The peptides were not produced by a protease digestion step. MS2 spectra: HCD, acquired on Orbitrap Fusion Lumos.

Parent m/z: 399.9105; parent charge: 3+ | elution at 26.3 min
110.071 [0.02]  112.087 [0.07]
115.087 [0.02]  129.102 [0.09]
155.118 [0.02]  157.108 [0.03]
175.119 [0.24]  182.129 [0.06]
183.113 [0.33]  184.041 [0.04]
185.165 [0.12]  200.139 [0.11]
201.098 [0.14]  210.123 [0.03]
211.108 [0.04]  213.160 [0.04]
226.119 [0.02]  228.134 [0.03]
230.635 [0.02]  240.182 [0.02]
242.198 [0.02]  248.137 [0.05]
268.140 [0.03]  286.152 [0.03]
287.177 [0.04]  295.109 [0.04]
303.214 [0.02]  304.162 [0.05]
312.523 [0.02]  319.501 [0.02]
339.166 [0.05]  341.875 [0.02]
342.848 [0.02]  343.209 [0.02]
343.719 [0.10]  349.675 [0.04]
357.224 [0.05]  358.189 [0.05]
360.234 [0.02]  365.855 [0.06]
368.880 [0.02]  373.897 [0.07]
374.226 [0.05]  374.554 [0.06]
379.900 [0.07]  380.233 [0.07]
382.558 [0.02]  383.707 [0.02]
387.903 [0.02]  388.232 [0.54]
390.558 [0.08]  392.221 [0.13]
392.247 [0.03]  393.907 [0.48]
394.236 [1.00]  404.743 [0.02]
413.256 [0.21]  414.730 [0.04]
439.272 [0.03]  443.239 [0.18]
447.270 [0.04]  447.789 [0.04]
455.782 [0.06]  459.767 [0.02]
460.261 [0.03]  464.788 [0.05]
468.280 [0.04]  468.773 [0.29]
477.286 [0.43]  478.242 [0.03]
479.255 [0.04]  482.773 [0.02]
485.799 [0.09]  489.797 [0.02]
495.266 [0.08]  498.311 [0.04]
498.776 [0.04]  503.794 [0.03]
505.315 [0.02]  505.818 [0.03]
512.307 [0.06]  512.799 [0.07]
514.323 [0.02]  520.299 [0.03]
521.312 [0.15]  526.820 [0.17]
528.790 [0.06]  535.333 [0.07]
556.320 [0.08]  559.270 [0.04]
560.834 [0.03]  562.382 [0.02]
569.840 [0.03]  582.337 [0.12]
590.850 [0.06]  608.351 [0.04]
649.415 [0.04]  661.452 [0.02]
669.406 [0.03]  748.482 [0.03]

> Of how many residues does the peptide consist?
9 amino acid residues.

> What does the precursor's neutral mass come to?
Neutral mass = 3 × (m/z − 1.00728) = 1196.710 Da.

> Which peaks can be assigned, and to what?
y1 +R at 175.12 | y2 +E at 304.16 | y3 +R at 460.26 | y3(2+) at 230.64 | y4(2+) +L at 287.18 | y5(2+) +I at 343.72 | y7(2+) +QR at 485.80 | y8(2+) +V at 535.33 | y8(3+) at 357.22 | b2 +QV at 228.13 | b7(2+) at 447.79 | b8(2+) +E at 512.31 | y1-18 at 157.11 | y2-18 at 286.15 | y3-17 at 443.24 | y4-17 at 556.32 | y5-17 at 669.41 | y6-17(2+) at 413.26 | y7-17(2+) at 477.29 | y8-17(2+) at 526.82 | b2-18 at 210.12 | b2-17 at 211.11 | b3-17 at 339.17 | b4-17 at 495.27 | b4-17(2+) at 248.14 | b5-17 at 608.35 | b7-17(2+) at 439.27 | b8-17(2+) at 503.79 | a2 at 200.14 | p-18(3+) at 393.91 | p-17(3+) at 394.24 | immonium R-17 at 112.09

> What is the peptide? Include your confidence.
{"QVQRILRER": "confident"}